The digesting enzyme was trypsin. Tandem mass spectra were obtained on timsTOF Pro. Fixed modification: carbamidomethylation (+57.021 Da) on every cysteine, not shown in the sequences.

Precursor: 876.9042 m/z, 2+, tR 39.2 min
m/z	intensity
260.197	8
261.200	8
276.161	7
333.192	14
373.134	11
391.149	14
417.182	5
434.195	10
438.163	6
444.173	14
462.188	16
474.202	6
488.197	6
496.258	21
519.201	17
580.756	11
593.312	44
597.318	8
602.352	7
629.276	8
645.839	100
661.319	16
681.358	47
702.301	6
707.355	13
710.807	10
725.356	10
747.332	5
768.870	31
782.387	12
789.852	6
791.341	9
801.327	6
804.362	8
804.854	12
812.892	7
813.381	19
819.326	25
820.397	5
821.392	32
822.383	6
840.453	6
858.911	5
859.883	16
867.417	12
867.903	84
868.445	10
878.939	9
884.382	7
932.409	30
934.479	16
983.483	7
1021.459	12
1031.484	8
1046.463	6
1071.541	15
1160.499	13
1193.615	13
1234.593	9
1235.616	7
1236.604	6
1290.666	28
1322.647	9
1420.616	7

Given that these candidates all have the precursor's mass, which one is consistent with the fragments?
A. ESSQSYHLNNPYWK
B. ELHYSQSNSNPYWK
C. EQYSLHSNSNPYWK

The peptide is ESSQSYHLNNPYWK (A). Ion types: b and y; matched: 20 for A, 10 for B and 10 for C.

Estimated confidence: 0.99
Fragment ions: 333.19 y2, 496.26 y3, 593.31 y4, 707.36 y5, 821.39 y6, 934.48 y7, 1071.54 y8, 1234.59 y9, 661.32 y10^2, 725.36 y11^2, 768.87 y12^2, 519.20 b5, 819.33 b7, 932.41 b8, 1046.46 b9, 1160.50 b10, 580.76 b10^2, 629.28 b11^2, 1420.62 b12, 710.81 b12^2, 804.36 y6-17, 801.33 b7-18, 702.30 b12-17^2, 867.90 precursor-18^2